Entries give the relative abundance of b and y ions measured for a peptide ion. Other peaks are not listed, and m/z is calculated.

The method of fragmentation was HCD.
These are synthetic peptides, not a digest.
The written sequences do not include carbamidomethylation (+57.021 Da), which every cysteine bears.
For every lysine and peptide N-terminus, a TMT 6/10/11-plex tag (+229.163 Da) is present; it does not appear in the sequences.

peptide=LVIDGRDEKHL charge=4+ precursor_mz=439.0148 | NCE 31
132.102 = 0.100 = y1
269.161 = 0.080 = y2
343.254 = 0.160 = b1
361.875 = 1.000 = y7^3
378.234 = 0.040 = y4^2
435.748 = 0.030 = y5^2
442.323 = 0.270 = b2
495.633 = 0.580 = b9^3
499.795 = 0.060 = b7^2
541.319 = 0.340 = b10^3
542.309 = 0.100 = y7^2
555.407 = 0.030 = b3
564.317 = 0.080 = b8^2
599.823 = 0.220 = y8^2
656.365 = 0.050 = y9^2
670.434 = 0.560 = b4
705.899 = 0.040 = y10^2

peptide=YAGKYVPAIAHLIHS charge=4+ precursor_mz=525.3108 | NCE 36
106.050 = 0.030 = y1
243.109 = 0.190 = y2
303.672 = 0.110 = y5^2
339.190 = 0.060 = y6^2
356.193 = 0.080 = y3
393.234 = 0.040 = b1
395.732 = 0.020 = y7^2
439.779 = 0.720 = b4^2
464.271 = 0.020 = b2
469.277 = 0.080 = y4
479.777 = 0.050 = y9^2
521.310 = 0.950 = b5^2
543.989 = 0.130 = b11^3
570.845 = 1.000 = b6^2
581.683 = 0.060 = b12^3
606.336 = 0.110 = y5
619.371 = 0.070 = b7^2
654.889 = 0.720 = b8^2
677.373 = 0.110 = y6
711.431 = 0.170 = b9^2
746.950 = 0.290 = b10^2
790.457 = 0.030 = y7
815.479 = 0.010 = b11^2
853.501 = 0.020 = y14^2
861.494 = 0.020 = y8
958.547 = 0.040 = y9

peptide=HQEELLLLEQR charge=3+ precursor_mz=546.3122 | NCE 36
175.119 = 0.150 = y1
184.118 = 0.040 = b1^2
248.147 = 0.250 = b2^2
303.178 = 0.400 = y2
312.669 = 0.440 = b3^2
367.229 = 0.470 = b1
377.190 = 1.000 = b4^2
432.220 = 0.240 = y3
433.732 = 0.290 = b5^2
490.274 = 0.030 = b6^2
495.288 = 0.210 = b2
545.304 = 0.670 = y4
546.816 = 0.020 = b7^2
624.330 = 0.250 = b3
658.388 = 0.890 = y5
753.373 = 0.750 = b4
771.472 = 0.550 = y6
866.457 = 0.400 = b5
884.556 = 0.190 = y7
979.541 = 0.130 = b6
1013.599 = 0.070 = y8
1142.642 = 0.030 = y9

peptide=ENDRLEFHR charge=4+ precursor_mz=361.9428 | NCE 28
156.593 = 0.310 = y2^2
175.119 = 0.410 = y1
230.127 = 0.560 = y3^2
286.496 = 0.120 = y6^3
294.648 = 0.020 = y4^2
312.178 = 0.760 = y2
324.839 = 0.020 = y7^3
351.190 = 0.090 = y5^2
359.213 = 0.170 = b1
362.853 = 0.020 = y8^3
372.696 = 0.800 = b4^2
424.217 = 0.050 = b8^3
429.241 = 0.350 = y6^2
459.246 = 0.180 = y3
473.256 = 0.050 = b2
486.754 = 0.060 = y7^2
493.759 = 1.000 = b6^2
543.776 = 0.070 = y8^2
567.293 = 0.120 = b7^2
588.283 = 0.100 = b3

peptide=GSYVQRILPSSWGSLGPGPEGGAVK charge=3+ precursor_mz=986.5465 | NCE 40
287.192 = 0.090 = b1
374.224 = 0.080 = b2
376.276 = 1.000 = y1
443.763 = 0.180 = y7^2
460.761 = 0.170 = b6^2
472.274 = 0.040 = y8^2
475.344 = 0.400 = y2
517.303 = 0.070 = b7^2
520.801 = 0.220 = y9^2
537.287 = 0.220 = b3
546.381 = 0.220 = y3
549.311 = 0.060 = y10^2
573.845 = 0.110 = b8^2
603.403 = 0.330 = y4
636.355 = 0.230 = b4
660.424 = 0.860 = y5
665.888 = 0.040 = b10^2
709.404 = 0.110 = b11^2
764.414 = 0.160 = b5
789.467 = 0.250 = y6
802.443 = 0.090 = b12^2
830.954 = 0.260 = b13^2
874.470 = 0.510 = b14^2
886.520 = 0.400 = y7
920.515 = 0.130 = b6
931.012 = 0.100 = b15^2
943.541 = 0.390 = y8
959.523 = 0.250 = b16^2
1033.599 = 0.080 = b7
1036.560 = 0.070 = b18^2
1040.594 = 0.320 = y9
1097.615 = 0.280 = y10
1146.683 = 0.200 = b8
1149.608 = 0.050 = b20^2
1210.699 = 0.070 = y11

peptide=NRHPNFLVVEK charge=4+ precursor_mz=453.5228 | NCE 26
283.494 = 0.010 = b5^3
302.697 = 0.060 = y3^2
332.517 = 0.050 = b6^3
370.212 = 0.020 = b7^3
376.276 = 0.290 = y1
424.738 = 0.060 = b5^2
498.272 = 0.380 = b6^2
505.318 = 0.560 = y2
554.814 = 0.830 = b7^2
604.349 = 1.000 = b8^2
653.883 = 0.140 = b9^2
703.455 = 0.030 = y4

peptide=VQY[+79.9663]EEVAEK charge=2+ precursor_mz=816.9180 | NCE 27
329.239 = 0.940 = b1
376.276 = 1.000 = y1
457.297 = 0.170 = b2
505.318 = 0.450 = y2
576.355 = 0.630 = y3
675.424 = 0.290 = y4
700.327 = 0.120 = b3
804.466 = 0.200 = y5
829.369 = 0.190 = b4
958.412 = 0.260 = b5
1057.480 = 0.380 = b6
1128.518 = 0.340 = b7
1257.560 = 0.470 = b8
1304.597 = 0.210 = y8